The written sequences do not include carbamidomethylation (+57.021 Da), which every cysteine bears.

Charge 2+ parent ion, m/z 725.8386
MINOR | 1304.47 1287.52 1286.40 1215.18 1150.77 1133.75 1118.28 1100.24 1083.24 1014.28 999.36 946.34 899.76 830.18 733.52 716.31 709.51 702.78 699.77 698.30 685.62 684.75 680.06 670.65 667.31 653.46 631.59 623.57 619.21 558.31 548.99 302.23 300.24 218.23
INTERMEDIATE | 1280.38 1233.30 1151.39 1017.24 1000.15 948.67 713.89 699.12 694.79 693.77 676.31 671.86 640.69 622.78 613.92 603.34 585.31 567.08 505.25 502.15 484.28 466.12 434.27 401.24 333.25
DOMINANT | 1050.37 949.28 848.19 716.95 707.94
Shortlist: {"VAETTTS(+27.99)NNATDAK": 0.90}
Modifications: formylation on S7
Explained intensity: 60%
Bond coverage: 12 of 13
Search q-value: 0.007
Source protein: Cystine ABC transporter, substrate binding protein (lp_3209, F9UTB5)
Precursor neutral mass: 1449.663 Da
Order not shown by the fragments: S7-N8
What each peak is: 716.95: precursor-H2O^2 | 949.28: y9 | 848.19: y8 | 1050.37: y10 | 1151.39: y11 | 640.69: y12^2 | 1233.30: b12 | 434.27: y4 | 585.31: b6-H2O | 1280.38: y12 | 333.25: y3 | 502.15: b5 | 603.34: b6 | 505.25: y5 | 484.28: b5-H2O | 1017.24: b10 | 401.24: b4 | 676.31: y13^2 | 619.21: y6 | 716.31: y7-NH3 | 1304.47: b13 | 830.18: y8-H2O | 218.23: y2 | 1118.28: b11 | 300.24: b3 | 1286.40: b13-H2O | 946.34: b9 | 999.36: b10-H2O

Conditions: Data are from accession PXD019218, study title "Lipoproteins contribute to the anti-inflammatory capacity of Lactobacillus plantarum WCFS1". The sample material stems from Lactiplantibacillus plantarum WCFS1. Sample conditions: strain: WCFS1; material: culture supernatant proteins; medium: chemically defined medium; extract: TCA precipitation, SDS-PAGE gel slices; genotype: lgt deletion mutant; fraction: gel slice 5. Peptides were produced with trypsin as the protease. The spectra come from LTQ Orbitrap, and fragmentation was by CID. Low-resolution MS/MS; allow 0.5 m/z on fragment masses.